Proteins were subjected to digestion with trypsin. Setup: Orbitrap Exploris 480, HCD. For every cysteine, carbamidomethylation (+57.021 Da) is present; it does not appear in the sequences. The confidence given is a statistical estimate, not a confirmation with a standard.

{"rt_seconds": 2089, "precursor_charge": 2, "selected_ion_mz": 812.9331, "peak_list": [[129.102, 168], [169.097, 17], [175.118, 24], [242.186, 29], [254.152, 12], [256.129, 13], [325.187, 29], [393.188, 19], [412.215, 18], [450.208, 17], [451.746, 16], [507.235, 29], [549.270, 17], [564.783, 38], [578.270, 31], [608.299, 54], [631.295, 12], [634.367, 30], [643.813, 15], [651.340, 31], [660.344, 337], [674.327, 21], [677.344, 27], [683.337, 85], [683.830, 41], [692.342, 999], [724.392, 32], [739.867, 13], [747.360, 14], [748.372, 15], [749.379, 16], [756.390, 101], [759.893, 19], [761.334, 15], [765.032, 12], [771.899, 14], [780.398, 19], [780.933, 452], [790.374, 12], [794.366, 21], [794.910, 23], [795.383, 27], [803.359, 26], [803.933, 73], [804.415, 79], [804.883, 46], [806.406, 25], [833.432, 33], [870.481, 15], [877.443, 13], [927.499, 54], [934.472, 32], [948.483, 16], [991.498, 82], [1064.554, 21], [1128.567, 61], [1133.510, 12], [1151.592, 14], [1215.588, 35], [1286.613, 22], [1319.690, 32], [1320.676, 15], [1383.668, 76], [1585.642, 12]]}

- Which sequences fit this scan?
  1. IKPASHGTGVVAGGAM[+15.9949]R, 0.99

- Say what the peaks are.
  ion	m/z
y15++	692.34
precursor-CH4SO++	780.93
y15-CH4SO++	660.34
y16++	756.39
y15-H2O++	683.34
y11	991.50
precursor-NH3++	804.42
y15	1383.67
precursor-H2O++	803.93
y12	1128.57
y13++	608.30
y11-CH4SO	927.50
y15-NH3++	683.83
y12++	564.78
y13	1215.59
y9	833.43
y10	934.47
y16-CH4SO++	724.39
y6	578.27
b6	634.37
y5	507.24
b2	242.19
y7	677.34
y1	175.12
y14	1286.61
y12-CH4SO	1064.55
y3	393.19
y4	450.21
PA internal	169.10
y10-CH4SO	870.48
y14++	643.81
y13-CH4SO	1151.59
PAS internal	256.13

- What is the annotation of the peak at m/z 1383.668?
  You are looking at y15 at m/z 1383.668, which corresponds to the last 15 residues (PASHGTGVVAGGAMR), charge 1+.

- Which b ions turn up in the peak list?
  b2 and b6.